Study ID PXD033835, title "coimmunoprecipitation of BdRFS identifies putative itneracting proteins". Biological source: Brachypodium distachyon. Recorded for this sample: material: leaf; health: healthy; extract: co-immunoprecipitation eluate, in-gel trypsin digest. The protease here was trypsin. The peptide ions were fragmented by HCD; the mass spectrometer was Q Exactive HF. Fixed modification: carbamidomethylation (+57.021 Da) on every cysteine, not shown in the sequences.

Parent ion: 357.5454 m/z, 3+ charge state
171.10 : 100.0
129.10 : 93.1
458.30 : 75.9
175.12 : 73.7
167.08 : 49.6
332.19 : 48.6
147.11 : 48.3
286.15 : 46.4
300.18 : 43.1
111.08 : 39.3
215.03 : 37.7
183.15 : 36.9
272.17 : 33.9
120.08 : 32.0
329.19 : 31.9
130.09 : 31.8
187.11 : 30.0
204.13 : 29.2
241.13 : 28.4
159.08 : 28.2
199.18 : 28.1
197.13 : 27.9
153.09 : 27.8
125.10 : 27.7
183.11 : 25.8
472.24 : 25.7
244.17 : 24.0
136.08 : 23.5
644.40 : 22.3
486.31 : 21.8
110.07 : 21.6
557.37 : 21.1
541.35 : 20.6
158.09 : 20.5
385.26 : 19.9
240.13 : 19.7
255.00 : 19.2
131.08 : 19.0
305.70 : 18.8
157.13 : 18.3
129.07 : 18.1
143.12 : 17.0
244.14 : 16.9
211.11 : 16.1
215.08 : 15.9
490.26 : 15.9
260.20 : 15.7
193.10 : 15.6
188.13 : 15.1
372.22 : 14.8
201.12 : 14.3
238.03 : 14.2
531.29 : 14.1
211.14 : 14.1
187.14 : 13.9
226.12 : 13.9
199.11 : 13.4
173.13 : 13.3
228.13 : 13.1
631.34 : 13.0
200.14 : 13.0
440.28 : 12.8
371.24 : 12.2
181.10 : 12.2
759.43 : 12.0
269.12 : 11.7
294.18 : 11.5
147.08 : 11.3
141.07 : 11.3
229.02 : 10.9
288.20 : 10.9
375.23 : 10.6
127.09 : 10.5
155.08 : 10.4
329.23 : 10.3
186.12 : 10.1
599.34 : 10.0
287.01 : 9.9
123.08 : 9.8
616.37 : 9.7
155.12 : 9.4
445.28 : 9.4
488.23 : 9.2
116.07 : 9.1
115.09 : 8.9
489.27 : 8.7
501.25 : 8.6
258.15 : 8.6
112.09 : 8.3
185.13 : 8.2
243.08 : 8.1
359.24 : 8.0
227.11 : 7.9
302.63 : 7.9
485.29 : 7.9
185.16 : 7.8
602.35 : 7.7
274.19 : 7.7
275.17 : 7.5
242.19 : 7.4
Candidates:
  TPIKDALGAGK [probable, 90%]
Mods: none | Theoretical neutral mass: 1069.6132 Da | Explained intensity: 19% | Bond coverage: 9 of 10 | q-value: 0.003 | Protein match: ribose-5-phosphate isomerase (LOC100840549, I1H368) | Order not shown by the fragments: D5-A6
Annotated peaks: 129.10 [y1-H2O]; 332.19 [y4]; 147.11 [y1]; 130.09 [y1-NH3]; 187.11 [y2-NH3]; 204.13 [y2]; 199.11 [b2]; 631.34 [y7]; 440.28 [b4]; 181.10 [b2-H2O]; 759.43 [y8]; 294.18 [b3-H2O]; 186.12 [y2-H2O]; 445.28 [y5]; 258.15 [y3-NH3]; 485.29 [y10(2+)]; 275.17 [y3]